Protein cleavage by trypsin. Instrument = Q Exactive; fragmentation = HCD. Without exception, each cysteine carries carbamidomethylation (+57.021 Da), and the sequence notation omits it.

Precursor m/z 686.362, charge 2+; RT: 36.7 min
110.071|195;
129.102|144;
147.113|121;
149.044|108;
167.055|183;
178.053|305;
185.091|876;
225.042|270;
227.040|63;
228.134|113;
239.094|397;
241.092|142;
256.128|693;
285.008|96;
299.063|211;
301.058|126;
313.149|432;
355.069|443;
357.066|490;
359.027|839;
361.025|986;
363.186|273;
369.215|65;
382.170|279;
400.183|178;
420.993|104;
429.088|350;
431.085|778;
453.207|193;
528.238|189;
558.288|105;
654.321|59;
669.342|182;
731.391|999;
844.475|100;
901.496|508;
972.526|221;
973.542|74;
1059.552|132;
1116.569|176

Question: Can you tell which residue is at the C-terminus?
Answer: K = lysine.

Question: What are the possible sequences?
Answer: (+42.01)-AAAGSAGLPATVSEK - 0.99

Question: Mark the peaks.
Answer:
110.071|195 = ?;
129.102|144 = y1-H2O;
147.113|121 = y1;
149.044|108 = ?;
167.055|183 = ?;
178.053|305 = ?;
185.091|876 = b2;
225.042|270 = ?;
227.040|63 = ?;
228.134|113 = a3;
239.094|397 = ?;
241.092|142 = ?;
256.128|693 = b3;
285.008|96 = ?;
299.063|211 = ?;
301.058|126 = ?;
313.149|432 = b4;
355.069|443 = ?;
357.066|490 = ?;
359.027|839 = ?;
361.025|986 = ?;
363.186|273 = y3;
369.215|65 = int. PATV;
382.170|279 = b5-H2O;
400.183|178 = b5;
420.993|104 = ?;
429.088|350 = ?;
431.085|778 = ?;
453.207|193 = b6-H2O;
528.238|189 = b7;
558.288|105 = ?;
654.321|59 = ?;
669.342|182 = ?;
731.391|999 = y7;
844.475|100 = y8;
901.496|508 = y9;
972.526|221 = y10;
973.542|74 = ?;
1059.552|132 = ?;
1116.569|176 = ?